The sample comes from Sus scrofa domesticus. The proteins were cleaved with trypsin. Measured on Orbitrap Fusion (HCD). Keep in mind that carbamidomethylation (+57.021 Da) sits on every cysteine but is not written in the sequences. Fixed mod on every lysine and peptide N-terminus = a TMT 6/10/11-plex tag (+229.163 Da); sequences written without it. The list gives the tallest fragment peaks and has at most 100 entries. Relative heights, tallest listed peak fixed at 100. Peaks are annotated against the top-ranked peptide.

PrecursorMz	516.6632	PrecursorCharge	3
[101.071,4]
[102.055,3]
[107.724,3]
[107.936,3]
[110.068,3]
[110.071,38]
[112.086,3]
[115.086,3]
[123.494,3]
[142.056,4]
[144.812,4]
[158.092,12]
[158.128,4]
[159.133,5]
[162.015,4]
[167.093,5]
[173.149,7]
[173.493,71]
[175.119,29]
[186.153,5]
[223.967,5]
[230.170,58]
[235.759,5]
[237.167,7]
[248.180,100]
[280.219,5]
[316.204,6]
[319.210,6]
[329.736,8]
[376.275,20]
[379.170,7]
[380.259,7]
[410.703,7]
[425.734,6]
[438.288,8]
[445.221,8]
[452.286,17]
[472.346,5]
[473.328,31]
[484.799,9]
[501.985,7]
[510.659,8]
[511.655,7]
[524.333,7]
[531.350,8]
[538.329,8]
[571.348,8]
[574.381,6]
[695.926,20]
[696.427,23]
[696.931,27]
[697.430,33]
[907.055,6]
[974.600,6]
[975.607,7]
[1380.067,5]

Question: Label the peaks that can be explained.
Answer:
376.275: y(1) +K
473.328: y(2) +P
237.167: y(2) 2+
574.381: y(3) +T
329.736: b(2) 2+ +KA
380.259: b(3) 2+ +T
452.286: b(5) 2+ +GS
974.600: b(6) +A
538.329: b(7) 2+ +T
510.659: parent-H2O 3+
230.170: intact tag
975.607: b(6) isotope

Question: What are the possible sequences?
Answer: KATGSATPK 99%

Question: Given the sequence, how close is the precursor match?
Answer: Theoretical m/z = 516.6623, thus error = +1.7 ppm.

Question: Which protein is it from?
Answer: H15 domain-containing protein (A0A4X1VK10), residues 140 to 148 (other genes whose proteins hold it: 4).